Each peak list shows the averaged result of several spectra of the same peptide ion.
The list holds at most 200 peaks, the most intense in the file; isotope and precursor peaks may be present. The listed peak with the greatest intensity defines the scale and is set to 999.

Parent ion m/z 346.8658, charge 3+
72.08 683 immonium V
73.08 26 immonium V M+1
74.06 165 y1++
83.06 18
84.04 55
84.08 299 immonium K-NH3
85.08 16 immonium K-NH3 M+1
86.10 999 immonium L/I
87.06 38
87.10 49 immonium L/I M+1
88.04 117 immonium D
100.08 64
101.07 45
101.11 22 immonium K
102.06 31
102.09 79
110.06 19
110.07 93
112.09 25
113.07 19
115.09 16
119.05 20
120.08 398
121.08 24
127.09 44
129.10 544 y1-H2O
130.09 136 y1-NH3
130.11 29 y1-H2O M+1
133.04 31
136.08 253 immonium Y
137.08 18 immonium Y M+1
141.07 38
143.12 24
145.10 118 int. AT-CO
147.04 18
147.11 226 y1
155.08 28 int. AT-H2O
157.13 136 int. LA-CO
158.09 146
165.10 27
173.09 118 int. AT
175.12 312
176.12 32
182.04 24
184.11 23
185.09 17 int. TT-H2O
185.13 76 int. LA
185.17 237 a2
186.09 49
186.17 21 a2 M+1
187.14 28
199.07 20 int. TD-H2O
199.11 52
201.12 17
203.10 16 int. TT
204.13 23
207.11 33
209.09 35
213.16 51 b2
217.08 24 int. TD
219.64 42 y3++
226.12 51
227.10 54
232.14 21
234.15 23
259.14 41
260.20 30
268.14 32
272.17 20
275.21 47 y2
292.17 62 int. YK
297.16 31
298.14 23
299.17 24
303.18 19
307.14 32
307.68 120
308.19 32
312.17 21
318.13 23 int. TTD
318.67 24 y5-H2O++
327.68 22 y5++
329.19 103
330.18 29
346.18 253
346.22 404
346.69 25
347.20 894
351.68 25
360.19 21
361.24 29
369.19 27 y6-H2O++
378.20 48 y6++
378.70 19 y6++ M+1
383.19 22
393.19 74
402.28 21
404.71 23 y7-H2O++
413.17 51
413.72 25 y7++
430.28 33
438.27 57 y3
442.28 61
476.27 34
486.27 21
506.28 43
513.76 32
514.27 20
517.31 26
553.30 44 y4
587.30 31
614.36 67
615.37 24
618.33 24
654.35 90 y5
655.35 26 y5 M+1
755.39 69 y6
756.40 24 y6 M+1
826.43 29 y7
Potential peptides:
* VLATTDYKK (very strong, 99%)
Mods: none | Chemical formula: C47H79N11O15 | Calculated monoisotopic mass: 1037.5757 Da | Matched intensity: 52% | Organism: Escherichia coli | Order not shown by the fragments: V1-L2

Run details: Sample from Escherichia coli. MS2 fragmentation method: HCD.